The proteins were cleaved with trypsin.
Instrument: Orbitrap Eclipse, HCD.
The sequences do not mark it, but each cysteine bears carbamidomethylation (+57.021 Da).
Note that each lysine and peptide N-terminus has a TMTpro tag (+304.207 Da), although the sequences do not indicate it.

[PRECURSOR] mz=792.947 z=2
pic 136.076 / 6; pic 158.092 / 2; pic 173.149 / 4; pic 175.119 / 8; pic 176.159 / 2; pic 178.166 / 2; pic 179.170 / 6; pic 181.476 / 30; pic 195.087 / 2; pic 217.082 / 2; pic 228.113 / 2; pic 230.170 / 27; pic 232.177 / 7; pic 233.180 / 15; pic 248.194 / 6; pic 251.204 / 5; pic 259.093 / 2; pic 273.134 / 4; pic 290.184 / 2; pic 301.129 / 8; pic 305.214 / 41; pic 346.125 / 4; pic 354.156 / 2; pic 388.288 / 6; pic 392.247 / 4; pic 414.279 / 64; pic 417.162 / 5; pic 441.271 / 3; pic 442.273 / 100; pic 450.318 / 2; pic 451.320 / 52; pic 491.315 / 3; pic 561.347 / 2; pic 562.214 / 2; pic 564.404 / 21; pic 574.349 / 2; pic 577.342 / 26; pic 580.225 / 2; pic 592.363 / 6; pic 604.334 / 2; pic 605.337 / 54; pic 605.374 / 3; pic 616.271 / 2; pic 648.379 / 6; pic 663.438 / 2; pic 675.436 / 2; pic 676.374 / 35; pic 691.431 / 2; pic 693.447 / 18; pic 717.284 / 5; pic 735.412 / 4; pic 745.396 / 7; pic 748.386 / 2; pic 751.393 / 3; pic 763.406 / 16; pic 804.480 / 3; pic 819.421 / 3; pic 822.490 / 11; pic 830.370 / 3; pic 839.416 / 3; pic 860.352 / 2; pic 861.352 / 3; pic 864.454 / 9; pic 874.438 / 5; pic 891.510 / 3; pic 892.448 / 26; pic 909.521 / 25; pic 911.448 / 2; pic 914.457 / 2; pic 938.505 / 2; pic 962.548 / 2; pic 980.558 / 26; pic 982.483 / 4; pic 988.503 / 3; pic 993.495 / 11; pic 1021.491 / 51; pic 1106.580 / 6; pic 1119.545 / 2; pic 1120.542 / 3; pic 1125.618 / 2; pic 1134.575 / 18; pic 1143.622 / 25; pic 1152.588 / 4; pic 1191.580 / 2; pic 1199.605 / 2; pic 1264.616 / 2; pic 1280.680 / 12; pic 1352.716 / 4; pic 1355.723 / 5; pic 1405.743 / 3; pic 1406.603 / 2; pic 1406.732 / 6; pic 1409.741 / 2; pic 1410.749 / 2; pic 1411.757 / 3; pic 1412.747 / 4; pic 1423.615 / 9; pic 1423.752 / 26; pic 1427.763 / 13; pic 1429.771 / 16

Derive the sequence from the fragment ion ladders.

The precursor ion at m/z 792.947 carries charge 2+, so its neutral mass is 1583.879 Da.

In the y series, reading runs from the C-terminus and begins at water plus a proton (19.018):
y1 451.320: +432.302 = K(+304.21)
y2 564.404: +113.084 = L/I
y3 693.447: +129.043 = E
y4 822.490: +129.043 = E
y5 909.521: +87.031 = S
y6 980.558: +71.037 = A
y7 1143.622: +163.064 = Y
MH+ - last y ion: 441.26 = H with the terminal +304.21

From the N-terminus, the b series, with one proton (1.007) as its origin:
b1 442.273: +441.266 = H with the terminal +304.21
b2 605.337: +163.064 = Y
b3 676.374: +71.037 = A
b4 763.406: +87.032 = S
b5 892.448: +129.042 = E
b6 1021.491: +129.043 = E
b7 1134.575: +113.084 = L/I
Going from the last b ion to the whole peptide (MH+ minus water): 432.30 = K(+304.21)

Calculated mass 1583.880 Da; matched peptide HYASEEIK. These steps cannot tell L from I.

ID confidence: near certain, 99%
Annotated peaks: b(1) 442.27; a(1) 414.28; b(2) 605.34; y(1) 451.32; b(6) 1021.49; whole tag 305.21; b(3) 676.37; a(2) 577.34; b(5) 892.45; y(6) 980.56; y(5) 909.52; y(7) 1143.62; y(2) 564.40; y(3) 693.45; b(7) 1134.58; b(4) 763.41; y(4) 822.49; a(6) 993.50; a(5) 864.45; b(4)-18 745.40; a(7) 1106.58; a(3) 648.38; Imm-Y 136.08; ASEE internal 417.16; b(5)-18 874.44; SEE internal 346.13; a(4) 735.41; y(4)-18 804.48; y(5)-18 891.51; y(3)-18 675.44; SE internal 217.08; y(6)-18 962.55; y(7)-18 1125.62; EE internal 259.09